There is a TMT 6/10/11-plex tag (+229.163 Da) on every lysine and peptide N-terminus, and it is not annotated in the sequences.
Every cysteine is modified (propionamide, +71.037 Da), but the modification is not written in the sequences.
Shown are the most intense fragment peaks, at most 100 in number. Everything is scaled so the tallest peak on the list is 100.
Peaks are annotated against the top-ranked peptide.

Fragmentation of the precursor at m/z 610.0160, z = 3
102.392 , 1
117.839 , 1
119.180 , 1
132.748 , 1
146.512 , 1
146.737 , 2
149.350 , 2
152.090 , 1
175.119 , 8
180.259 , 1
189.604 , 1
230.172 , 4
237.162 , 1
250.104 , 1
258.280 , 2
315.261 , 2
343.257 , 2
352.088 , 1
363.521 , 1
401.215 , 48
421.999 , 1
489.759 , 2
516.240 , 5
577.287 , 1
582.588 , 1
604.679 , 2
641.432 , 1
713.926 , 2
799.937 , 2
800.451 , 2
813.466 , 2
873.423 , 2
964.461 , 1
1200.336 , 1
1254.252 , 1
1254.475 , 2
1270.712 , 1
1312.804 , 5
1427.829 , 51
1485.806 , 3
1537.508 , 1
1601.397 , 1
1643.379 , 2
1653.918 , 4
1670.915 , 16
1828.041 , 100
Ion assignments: 175.119 y1 | 230.172 tag ion | 315.261 a1 | 343.257 b1 | 401.215 y3 | 516.240 y4 | 1312.804 b8 | 1427.829 b9 | 1485.806 y11 | 1653.918 b11 | 1828.041 precursor
Best match: ILVGNKNDDPER, probability 0.90
Modifications: only the fixed ones; Elemental formula: C73[13C]8H136N20[15N]2O25; Monoisotopic mass: 1827.0256 Da; Precursor error: +0.3 ppm; Intensity explained: 78%; Bond coverage: 4 of 11; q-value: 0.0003; Order taken from the database: L2-D8, P10-E11

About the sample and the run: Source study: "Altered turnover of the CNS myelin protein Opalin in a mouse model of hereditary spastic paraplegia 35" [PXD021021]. The sample comes from Mus musculus. Conditions of this sample: material: brain myelin; mixed conditions: wild type and FA2H knockout at 6, 13 and 17 months. Enzyme used for proteolysis: trypsin. Measured on LTQ Orbitrap Velos. Note that fragments of known charge are reported as if singly charged.